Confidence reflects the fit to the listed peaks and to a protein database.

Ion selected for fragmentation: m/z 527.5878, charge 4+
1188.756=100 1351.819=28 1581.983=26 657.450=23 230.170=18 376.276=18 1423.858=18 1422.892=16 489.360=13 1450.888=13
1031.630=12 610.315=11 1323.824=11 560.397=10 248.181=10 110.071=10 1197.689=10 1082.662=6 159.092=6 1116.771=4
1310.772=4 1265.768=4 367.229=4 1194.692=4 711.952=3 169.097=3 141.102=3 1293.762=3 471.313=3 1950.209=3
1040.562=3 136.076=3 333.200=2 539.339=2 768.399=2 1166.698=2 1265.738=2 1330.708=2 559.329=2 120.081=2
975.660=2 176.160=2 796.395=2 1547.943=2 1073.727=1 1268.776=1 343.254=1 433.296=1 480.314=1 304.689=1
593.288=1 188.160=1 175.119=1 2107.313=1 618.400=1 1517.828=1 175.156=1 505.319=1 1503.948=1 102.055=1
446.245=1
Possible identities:
- [+229.1629]-K[+229.1629]K[+229.1629]EDYVPALK[+229.1629] (99%)
Calculated mass: 2106.3224 Da; Share of listed intensity explained: 59%; Bonds covered: 7 of 9; Source protein: Superkiller complex protein 3 (SKIC3, Q6PGP7); Protein positions: 661-670; Precursor neutral mass: 2106.322 Da; Residues the ladder does not order: K1-E3
Identified fragments:
1188.756=100(b4) 1351.819=28(b5) 1581.983=26(?) 657.450=23(y4) 230.170=18(cleaved tag) 376.276=18(y1) 1423.858=18(?) 1422.892=16(a6) 489.360=13(y2) 1450.888=13(b6)
1031.630=12(?) 610.315=11(?) 1323.824=11(a5) 560.397=10(y3) 248.181=10(?) 110.071=10(?) 1197.689=10(?) 1082.662=6(?) 159.092=6(?) 1116.771=4(?)
1310.772=4(?) 1265.768=4(?) 367.229=4(?) 1194.692=4(?) 711.952=3(?) 169.097=3(internal-PA) 141.102=3(internal-PA-CO) 1293.762=3(?) 471.313=3(?) 1950.209=3(?)
1040.562=3(?) 136.076=3(imm(Y)) 333.200=2(?) 539.339=2(?) 768.399=2(?) 1166.698=2(?) 1265.738=2(?) 1330.708=2(?) 559.329=2(?) 120.081=2(?)
975.660=2(?) 176.160=2(?) 796.395=2(?) 1547.943=2(b7) 1073.727=1(b3) 1268.776=1(?) 343.254=1(?) 433.296=1(?) 480.314=1(?) 304.689=1(?)
593.288=1(?) 188.160=1(?) 175.119=1(?) 2107.313=1(?) 618.400=1(?) 1517.828=1(?) 175.156=1(?) 505.319=1(?) 1503.948=1(?) 102.055=1(imm(E))
446.245=1(?)

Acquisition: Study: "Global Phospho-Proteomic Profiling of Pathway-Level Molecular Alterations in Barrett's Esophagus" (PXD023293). The sample was sourced from Homo sapiens. Recorded for this sample: material: esophageal biopsy; multiplexed: Barrett's esophagus, paired adjacent normal and non-Barrett's control biopsies. Digestion enzyme: trypsin. Instrument: Q Exactive HF-X. Fragment peaks have been charge-reduced to 1+ wherever their charge could be determined.